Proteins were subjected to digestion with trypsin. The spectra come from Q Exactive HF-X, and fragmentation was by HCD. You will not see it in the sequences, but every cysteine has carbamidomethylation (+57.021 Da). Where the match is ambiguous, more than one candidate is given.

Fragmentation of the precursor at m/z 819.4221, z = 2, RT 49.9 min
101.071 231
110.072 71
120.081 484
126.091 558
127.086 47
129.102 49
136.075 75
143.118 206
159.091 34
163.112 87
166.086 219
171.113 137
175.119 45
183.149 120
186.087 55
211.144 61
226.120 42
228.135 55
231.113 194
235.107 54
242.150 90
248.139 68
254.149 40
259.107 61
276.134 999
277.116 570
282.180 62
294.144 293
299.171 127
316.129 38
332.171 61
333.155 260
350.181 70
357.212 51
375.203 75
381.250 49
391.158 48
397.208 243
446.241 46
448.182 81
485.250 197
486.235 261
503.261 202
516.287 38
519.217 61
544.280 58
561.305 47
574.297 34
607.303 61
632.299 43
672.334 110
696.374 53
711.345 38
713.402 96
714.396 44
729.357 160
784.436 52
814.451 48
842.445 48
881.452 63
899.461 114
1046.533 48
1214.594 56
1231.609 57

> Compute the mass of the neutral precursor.
M = (m/z − 1.00728) × 2 = 1636.830 Da.

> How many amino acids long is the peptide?
It contains 14 residues.

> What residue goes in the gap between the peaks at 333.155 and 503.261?
With a residue mass of 170.106, lysine (K) with acetylation matches the gap of 170.106.

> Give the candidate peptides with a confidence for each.
QFGK(+42.01)PIADFQGIQF
Reliability: high

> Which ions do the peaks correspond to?
  101.071 a1
  120.081 imm(F)
  126.091 imm(K(ac)-NH3)
  143.118 imm(K(ac))
  166.086 y1
  171.113 int(GI)
  183.149 int(PI-CO)
  186.087 int(QG)
  211.144 int(PI)
  228.135 int(GK(+42.01))
  242.150 int(IQ)
  248.139 a2
  259.107 b2-NH3
  276.134 b2
  277.116 y2-NH3
  282.180 int(PIA)
  294.144 y2
  299.171 int(QGI)
  316.129 b3-NH3
  333.155 b3
  375.203 int(FGK(+42.01))
  381.250 int(K(+42.01)PI)
  391.158 int(DFQ)
  397.208 int(PIAD)
  446.241 y4-H2O
  448.182 int(DFQG)
  485.250 b4-H2O
  486.235 b4-NH3
  503.261 b4
  544.280 int(PIADF)
  607.303 b11-H2O 2+
  672.334 int(PIADFQ)
  696.374 b6-NH3
  713.402 b6
  784.436 b7
  881.452 b8-H2O
  899.461 b8
  1046.533 b9
  1214.594 b11-NH3
  1231.609 b11

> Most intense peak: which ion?
m/z 276.134 is due to b2, that is, the first 2 residues (QF), charge 1+.

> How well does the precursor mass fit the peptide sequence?
We calculate m/z 819.4197, so the error is +2.9 ppm.

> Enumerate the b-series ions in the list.
b2, b3, b4, b6, b7, b8, b9 and b11.

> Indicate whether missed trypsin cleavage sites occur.
No missed cleavages.